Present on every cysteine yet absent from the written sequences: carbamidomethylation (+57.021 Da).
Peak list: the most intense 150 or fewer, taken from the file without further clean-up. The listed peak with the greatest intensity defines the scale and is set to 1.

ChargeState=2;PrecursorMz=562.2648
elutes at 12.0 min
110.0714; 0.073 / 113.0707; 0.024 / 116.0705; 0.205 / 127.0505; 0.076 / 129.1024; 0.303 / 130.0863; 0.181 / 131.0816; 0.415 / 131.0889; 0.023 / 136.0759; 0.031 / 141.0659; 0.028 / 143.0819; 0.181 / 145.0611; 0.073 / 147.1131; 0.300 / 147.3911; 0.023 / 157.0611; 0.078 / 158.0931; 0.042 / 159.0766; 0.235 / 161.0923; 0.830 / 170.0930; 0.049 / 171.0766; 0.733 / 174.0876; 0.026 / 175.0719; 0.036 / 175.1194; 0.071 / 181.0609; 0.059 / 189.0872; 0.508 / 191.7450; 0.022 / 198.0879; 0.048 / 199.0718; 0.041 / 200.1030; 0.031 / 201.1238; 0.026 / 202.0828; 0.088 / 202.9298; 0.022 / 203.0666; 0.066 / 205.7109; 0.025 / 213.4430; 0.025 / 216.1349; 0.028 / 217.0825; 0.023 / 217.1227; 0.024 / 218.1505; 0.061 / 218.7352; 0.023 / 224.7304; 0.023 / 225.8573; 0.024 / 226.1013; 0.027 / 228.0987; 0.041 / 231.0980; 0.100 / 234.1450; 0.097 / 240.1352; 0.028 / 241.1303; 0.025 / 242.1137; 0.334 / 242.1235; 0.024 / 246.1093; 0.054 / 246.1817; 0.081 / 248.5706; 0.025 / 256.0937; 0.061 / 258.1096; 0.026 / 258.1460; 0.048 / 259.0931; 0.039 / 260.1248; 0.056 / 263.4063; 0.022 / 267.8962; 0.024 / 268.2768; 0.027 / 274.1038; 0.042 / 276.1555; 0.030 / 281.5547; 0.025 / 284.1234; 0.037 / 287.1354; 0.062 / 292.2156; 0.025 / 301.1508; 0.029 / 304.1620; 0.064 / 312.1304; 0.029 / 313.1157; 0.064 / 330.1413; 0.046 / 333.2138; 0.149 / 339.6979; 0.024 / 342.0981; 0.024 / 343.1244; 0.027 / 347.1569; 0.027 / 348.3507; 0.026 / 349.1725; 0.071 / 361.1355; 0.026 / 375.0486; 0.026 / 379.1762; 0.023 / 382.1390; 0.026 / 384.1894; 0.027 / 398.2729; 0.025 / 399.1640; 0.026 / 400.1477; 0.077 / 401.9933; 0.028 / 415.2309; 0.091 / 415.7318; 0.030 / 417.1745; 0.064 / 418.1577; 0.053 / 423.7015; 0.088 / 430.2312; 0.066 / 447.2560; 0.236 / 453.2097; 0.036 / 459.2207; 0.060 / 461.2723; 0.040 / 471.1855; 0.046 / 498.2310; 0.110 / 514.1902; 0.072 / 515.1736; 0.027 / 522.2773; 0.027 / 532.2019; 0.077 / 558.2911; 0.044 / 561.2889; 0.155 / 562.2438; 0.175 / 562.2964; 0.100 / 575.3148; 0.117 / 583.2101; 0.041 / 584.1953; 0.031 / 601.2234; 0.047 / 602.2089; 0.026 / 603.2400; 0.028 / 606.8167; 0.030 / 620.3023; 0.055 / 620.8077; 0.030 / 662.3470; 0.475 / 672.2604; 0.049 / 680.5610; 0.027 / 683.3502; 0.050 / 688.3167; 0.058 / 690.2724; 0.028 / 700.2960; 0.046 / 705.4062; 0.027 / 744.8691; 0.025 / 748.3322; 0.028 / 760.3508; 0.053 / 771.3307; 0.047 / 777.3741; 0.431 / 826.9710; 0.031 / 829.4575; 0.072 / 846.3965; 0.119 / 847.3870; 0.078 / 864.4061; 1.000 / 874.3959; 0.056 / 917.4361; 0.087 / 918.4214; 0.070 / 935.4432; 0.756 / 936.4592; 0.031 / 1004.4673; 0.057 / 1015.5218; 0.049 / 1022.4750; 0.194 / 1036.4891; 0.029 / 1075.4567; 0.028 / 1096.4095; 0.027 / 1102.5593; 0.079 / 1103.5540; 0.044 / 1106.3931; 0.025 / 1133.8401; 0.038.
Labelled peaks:
  147.1131 y1+
  246.1817 y2+
  333.2138 y3+
  447.2560 y4+
  575.3148 y5+
  662.3470 y6+
  777.3741 y7+
  864.4061 y8+
  935.4432 y9+
  1022.4750 y10+
  189.0872 b2+
  260.1248 b3+
  347.1569 b4+
  129.1024 y1-H2O+
  130.0863 y1-NH3+
  430.2312 y4-NH3+
  558.2911 y5-NH3+
  760.3508 y7-NH3+
  846.3965 y8-H2O+
  847.3870 y8-NH3+
  423.7015 y8-H2O++
  917.4361 y9-H2O+
  918.4214 y9-NH3+
  459.2207 y9-H2O++
  1004.4673 y10-H2O+
  171.0766 b2-H2O+
  242.1137 b3-H2O+
  161.0923 a2+
  131.0816 SA-CO internal
  141.0659 SA-H2O internal
  159.0766 SA internal
  174.0876 NS-CO internal
  175.0719 SD-CO internal
  202.0828 NS internal
  203.0666 SD internal
  228.0987 SAS-H2O internal
  246.1093 SAS internal
  256.0937 ASD-H2O internal
  274.1038 ASD internal
  301.1508 NSV internal
  312.1304 SQN-H2O internal
  330.1413 SQN internal
  361.1355 SASD internal
  417.1745 SQNS internal
  418.1577 SDSQ internal
  131.0889 y1-NH3+ isotope
Interpretation: TSASDSQNSVK
Match confidence: 0.99
Other candidates: none found
Modified residues: none; Molecular formula: C43H74N14O21; Calculated monoisotopic mass: 1122.5153 Da; Error: -0.2 ppm; Protein: DNA excision repair protein ERCC-5 (ERCC5, P28715); Location: 1124-1134; Organism: Homo sapiens; Observed mass: 1122.515 Da; Order not fixed by the main ion series: none

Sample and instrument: Material from Homo sapiens was analysed. Experimental condition: clinical group: histologically normal; time: adult; material: natural killer cells; extract: SDS-PAGE gel protein fractionation; method: gel fractionation, LTQ Orbitrap Elite; fraction: 05. Protease: trypsin. MS/MS fragmentation: HCD.